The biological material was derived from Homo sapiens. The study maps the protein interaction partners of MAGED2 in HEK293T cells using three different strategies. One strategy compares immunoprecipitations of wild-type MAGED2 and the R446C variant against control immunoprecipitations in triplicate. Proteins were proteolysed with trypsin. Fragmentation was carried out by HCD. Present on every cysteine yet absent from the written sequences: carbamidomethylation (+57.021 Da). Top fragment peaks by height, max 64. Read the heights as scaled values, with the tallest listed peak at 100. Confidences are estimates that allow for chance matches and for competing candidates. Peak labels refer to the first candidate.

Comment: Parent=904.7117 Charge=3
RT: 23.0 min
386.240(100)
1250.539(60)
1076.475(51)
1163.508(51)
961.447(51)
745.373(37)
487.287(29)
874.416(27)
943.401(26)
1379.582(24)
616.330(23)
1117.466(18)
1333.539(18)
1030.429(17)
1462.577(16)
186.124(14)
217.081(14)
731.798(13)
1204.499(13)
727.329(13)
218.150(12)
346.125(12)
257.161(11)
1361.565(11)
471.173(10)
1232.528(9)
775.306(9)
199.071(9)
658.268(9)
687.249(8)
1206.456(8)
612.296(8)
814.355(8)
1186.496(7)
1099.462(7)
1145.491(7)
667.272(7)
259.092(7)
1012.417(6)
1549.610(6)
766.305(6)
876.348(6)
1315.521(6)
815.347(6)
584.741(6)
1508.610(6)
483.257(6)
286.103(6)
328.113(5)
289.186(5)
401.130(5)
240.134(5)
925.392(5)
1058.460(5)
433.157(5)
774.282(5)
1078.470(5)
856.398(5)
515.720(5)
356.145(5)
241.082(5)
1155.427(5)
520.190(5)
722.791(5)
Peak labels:
y2: 218.150
y3: 289.186
y4: 386.240
y5: 487.287
y6: 616.330
y7: 745.373
y8: 874.416
y9: 961.447
y10: 1076.475
y11: 1163.508
y12: 1250.539
y13: 1379.582
y14: 1508.610
b3: 257.161
b5: 483.257
b6: 612.296
b7: 727.329
b8: 814.355
b9: 943.401
b10: 1030.429
b10^2: 515.720
b11: 1117.466
b12: 1204.499
b13: 1333.539
b13^2: 667.272
b14: 1462.577
b14^2: 731.798
b15: 1549.610
b15^2: 775.306
b17^2: 876.348
y8-18: 856.398
y10-18: 1058.460
y11-18: 1145.491
y12-18: 1232.528
y13-18: 1361.565
b3-17: 240.134
b9-18: 925.392
b10-18: 1012.417
b11-18: 1099.462
b12-18: 1186.496
b13-18: 1315.521
b13-18^2: 658.268
b14-18^2: 722.791
b15-18^2: 766.305
b22-17^2: 1155.427
internal-GK: 186.124
internal-SE-18: 199.071
internal-SE: 217.081
internal-EE-18: 241.082
internal-EE: 259.092
internal-SEE-18: 328.113
internal-SEE: 346.125
internal-PEE: 356.145
internal-SSEE: 433.157
internal-PEED: 471.173
internal-PEEDSE: 687.249
Peptide call: AGKPEEDSESSSEESSDSEEETPAAK
ID confidence: firm, 99%
Also possible: none found
Protein: Treacle protein (TCOF1, Q13428)
Protein positions: 332-357
Organism: Homo sapiens
Precursor neutral mass: 2711.113 Da
Order not fixed by the main ion series: A1-K3, P4-E5, A25-K26